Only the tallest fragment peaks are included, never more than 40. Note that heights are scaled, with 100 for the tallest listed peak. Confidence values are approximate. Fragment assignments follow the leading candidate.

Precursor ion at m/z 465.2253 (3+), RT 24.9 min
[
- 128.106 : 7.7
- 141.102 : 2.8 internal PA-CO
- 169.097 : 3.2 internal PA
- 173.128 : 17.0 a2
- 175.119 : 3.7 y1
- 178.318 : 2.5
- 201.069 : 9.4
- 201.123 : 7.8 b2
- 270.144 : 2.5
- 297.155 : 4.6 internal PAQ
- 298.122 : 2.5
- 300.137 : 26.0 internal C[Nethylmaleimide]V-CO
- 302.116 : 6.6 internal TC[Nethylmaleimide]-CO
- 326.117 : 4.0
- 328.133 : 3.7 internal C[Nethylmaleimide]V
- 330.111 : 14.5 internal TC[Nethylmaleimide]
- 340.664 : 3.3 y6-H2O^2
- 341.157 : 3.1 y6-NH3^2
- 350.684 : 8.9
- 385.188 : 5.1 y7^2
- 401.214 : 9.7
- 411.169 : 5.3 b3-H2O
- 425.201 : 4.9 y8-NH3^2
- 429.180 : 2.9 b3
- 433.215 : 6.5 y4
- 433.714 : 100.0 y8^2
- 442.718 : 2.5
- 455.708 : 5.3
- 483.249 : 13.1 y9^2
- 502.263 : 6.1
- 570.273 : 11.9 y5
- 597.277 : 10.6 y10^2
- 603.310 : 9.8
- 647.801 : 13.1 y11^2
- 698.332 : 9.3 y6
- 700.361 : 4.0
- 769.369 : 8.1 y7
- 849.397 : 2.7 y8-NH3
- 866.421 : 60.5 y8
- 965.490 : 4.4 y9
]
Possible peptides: {"VTC[Nethylmaleimide]VPAQHNSGR": "very high, 99%"}
Formula: C57H92N20O19S
Precursor mass error: -2.0 ppm
Share of listed intensity explained: 83%
Measured neutral mass: 1392.654 Da
Order not fixed by the main ion series: N9-G11

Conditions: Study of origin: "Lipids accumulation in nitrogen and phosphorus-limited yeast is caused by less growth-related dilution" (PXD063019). Organisms in this study: Yarrowia lipolytica and Rhodotorula toruloides. Sample details: strain: IFO0880; material: cells; method: label-free data-dependent acquisition, Orbitrap Fusion Lumos. Proteins were subjected to digestion with trypsin. Fragmentation was carried out by HCD.